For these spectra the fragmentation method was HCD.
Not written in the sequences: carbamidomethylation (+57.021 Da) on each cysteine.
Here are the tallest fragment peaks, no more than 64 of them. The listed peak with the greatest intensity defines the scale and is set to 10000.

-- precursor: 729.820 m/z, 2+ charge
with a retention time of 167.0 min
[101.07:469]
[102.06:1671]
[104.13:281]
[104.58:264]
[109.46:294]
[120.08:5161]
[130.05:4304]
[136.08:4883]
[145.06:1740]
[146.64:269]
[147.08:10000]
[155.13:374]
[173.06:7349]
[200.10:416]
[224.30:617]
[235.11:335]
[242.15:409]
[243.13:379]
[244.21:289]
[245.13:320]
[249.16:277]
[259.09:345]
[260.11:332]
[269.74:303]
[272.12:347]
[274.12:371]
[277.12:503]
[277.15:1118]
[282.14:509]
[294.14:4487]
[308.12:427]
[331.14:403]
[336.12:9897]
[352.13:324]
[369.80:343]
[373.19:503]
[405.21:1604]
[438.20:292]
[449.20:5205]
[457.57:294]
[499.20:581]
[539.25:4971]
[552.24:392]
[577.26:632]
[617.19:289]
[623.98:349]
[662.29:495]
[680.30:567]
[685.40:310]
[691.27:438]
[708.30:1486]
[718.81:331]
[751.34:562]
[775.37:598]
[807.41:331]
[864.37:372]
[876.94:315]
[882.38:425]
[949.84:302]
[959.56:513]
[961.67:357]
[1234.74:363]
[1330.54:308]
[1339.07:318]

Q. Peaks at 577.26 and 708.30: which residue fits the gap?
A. Delta = 131.04; match: methionine (M) (residue mass 131.04).

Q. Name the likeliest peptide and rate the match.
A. [+43.0058]-EYLQMAQNGSFQ
Confidence in the match: 0.99

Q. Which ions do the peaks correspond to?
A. 101.07 immonium Q | 102.06 immonium E | 120.08 immonium F | 130.05 y1-NH3 | 136.08 immonium Y | 145.06 a1 | 147.08 y1 | 173.06 b1 | 200.10 int(AQ) | 235.11 int(SF) | 242.15 int(LQ) | 249.16 int(YL-CO) | 260.11 int(QM) | 277.12 y2-NH3 | 277.15 int(YL) | 294.14 y2 | 308.12 a2 | 331.14 int(QMA) | 336.12 b2 | 373.19 int(LQM) | 405.21 int(YLQ) | 438.20 y4 | 449.20 b3 | 552.24 y5 | 577.26 b4 | 662.29 y6-H2O | 680.30 y6 | 691.27 b5-NH3 | 708.30 b5 | 751.34 y7 | 864.37 y8-H2O | 882.38 y8

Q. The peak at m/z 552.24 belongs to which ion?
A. m/z 552.24 is identified as y5, representing the last 5 residues (NGSFQ), charge 1+.

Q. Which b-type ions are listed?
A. b1, b2, b3, b4 and b5.

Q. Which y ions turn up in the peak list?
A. y1, y2, y4, y5, y6, y7 and y8.

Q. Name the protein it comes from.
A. Cysteine--tRNA ligase, cytoplasmic (CARS1, P49589), residues 737 to 748.